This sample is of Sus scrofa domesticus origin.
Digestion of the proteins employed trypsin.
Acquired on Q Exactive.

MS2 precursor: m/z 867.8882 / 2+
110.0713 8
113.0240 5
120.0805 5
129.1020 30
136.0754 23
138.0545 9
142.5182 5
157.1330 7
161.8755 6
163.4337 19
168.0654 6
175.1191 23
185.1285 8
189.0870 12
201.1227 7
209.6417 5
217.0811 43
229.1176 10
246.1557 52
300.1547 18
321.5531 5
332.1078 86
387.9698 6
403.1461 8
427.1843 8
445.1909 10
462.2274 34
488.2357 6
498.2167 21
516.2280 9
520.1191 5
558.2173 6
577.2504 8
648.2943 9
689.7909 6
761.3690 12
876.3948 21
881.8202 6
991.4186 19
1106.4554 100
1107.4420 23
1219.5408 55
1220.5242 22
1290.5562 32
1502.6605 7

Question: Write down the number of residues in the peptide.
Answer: 16 amino acid residues.

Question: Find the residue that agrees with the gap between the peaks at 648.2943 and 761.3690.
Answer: A gap of 113.0747 fits leucine or isoleucine (L/I), residue mass 113.0841.

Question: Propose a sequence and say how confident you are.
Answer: SEDLAIN(deam)DDLADTDAR, 99%

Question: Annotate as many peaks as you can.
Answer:
* 157.13 = int LA-CO
* 175.12 = y1
* 185.13 = int LA
* 189.09 = a2
* 201.12 = int DL-CO
* 217.08 = b2
* 229.12 = int DL
* 246.16 = y2
* 300.15 = int DLA
* 332.11 = b3
* 403.15 = int ADTD
* 427.18 = b4-H2O
* 445.19 = b4
* 462.23 = y4
* 488.24 = a5
* 498.22 = b5-H2O
* 516.23 = b5
* 577.25 = y5
* 648.29 = y6
* 761.37 = y7
* 876.39 = y8
* 991.42 = y9
* 1106.46 = y10
* 1219.54 = y11
* 1290.56 = y12

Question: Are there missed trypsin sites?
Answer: No missed sites.

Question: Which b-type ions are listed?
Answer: b2, b3, b4 and b5.

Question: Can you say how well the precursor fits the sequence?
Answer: A theoretical m/z of 867.8869 puts the error at +1.5 ppm.